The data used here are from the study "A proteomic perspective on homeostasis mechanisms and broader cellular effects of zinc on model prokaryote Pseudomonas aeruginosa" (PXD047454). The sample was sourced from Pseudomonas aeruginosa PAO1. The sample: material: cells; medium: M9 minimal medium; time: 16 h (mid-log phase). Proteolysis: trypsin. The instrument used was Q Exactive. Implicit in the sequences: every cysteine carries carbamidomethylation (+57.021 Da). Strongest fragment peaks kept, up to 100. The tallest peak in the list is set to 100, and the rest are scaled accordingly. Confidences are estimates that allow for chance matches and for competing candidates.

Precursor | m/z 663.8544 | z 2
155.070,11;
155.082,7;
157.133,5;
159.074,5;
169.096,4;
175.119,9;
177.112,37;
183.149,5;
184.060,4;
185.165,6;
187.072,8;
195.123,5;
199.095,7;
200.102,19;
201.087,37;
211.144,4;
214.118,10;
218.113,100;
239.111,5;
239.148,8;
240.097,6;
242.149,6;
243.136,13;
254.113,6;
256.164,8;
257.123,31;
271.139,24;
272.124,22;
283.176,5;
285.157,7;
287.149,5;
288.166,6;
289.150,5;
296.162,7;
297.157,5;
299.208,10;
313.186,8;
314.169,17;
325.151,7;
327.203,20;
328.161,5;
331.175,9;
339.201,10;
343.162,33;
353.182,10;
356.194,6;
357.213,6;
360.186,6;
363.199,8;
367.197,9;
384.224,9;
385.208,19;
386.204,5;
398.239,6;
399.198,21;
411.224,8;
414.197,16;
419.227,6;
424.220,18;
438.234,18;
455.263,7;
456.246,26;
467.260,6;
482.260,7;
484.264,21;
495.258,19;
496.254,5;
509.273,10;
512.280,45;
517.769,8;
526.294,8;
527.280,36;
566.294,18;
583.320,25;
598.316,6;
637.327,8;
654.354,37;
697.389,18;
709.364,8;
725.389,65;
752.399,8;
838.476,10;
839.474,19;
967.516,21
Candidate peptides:
1. AAQQLAAAIEAAAQ, 99%
Elemental formula: C56H95N17O20 | Explained intensity: 56% | Bonds covered: 10 of 13 | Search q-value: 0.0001 | Organism: Pseudomonas aeruginosa | Order not shown by the fragments: A1-Q3, A13-Q14
Interpreted peaks: 200.102 [y2-H2O]; 201.087 [y2-NH3]; 214.118 [int AAA]; 218.113 [y2]; 242.149 [int QL]; 254.113 [b3-NH3]; 256.164 [int LAA]; 257.123 [int QQ]; 271.139 [b3]; 272.124 [y3-NH3]; 289.150 [y3]; 296.162 [int AIE-H2O]; 313.186 [int QLA]; 314.169 [int AIE]; 327.203 [int LAAA]; 328.161 [int AQQ]; 343.162 [y4-NH3]; 360.186 [y4]; 384.224 [int QLAA]; 385.208 [int AAIE]; 399.198 [b4]; 495.258 [b5-NH3]; 512.280 [b5]; 566.294 [b6-NH3]; 583.320 [b6]; 637.327 [b7-NH3]; 654.354 [b7]; 725.389 [b8]; 838.476 [b9]; 967.516 [b10]